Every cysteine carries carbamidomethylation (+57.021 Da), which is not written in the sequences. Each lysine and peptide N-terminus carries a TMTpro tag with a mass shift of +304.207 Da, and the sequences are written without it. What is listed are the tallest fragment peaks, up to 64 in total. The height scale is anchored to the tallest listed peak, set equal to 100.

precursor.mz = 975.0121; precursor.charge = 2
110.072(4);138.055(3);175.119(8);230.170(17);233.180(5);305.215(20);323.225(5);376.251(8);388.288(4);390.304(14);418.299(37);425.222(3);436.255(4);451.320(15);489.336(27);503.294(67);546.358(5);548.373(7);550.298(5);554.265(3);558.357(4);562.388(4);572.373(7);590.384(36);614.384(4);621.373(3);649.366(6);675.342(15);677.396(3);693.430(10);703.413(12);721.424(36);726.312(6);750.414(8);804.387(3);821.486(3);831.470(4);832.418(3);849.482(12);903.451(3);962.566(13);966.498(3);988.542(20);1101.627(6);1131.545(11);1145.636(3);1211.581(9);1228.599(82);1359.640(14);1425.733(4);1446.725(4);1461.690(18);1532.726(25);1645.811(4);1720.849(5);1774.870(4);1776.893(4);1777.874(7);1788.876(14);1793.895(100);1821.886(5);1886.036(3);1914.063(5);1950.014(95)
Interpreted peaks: y1 = 175.12; y5 = 503.29; y7 = 675.34; y8 = 804.39; y9 = 903.45; y11 = 1131.55; y12 = 1228.60; y13 = 1359.64; b1 = 418.30; b2 = 489.34; b3 = 590.38; b4 = 721.42; b8 = 1145.64; b11 = 1446.73; y12-17 = 1211.58; b3-18 = 572.37; b4-18 = 703.41; a1 = 390.30; a3 = 562.39; a4 = 693.43; p-17(2+) = 966.50; PPMV internal = 425.22; PPMVE internal = 554.27; intact tag = 305.22
ID: LATMPPMVEGDGLASR (firm)
Molecular formula: C77[13C]7H142N20[15N]2O26S2 | Precursor error: +0.7 ppm | Matched intensity: 48% | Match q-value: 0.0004 | Order not fixed by the main ion series: P6-M7, G10-D11, G12-S15

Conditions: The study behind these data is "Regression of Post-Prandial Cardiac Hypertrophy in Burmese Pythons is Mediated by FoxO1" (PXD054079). Taxonomy: Python bivittatus. Protease for the digest: trypsin. Measurements were performed with Q Exactive HF-X as the instrument. The peak lists were processed by MaxQuant, which moves fragments of known charge to their 1+ m/z.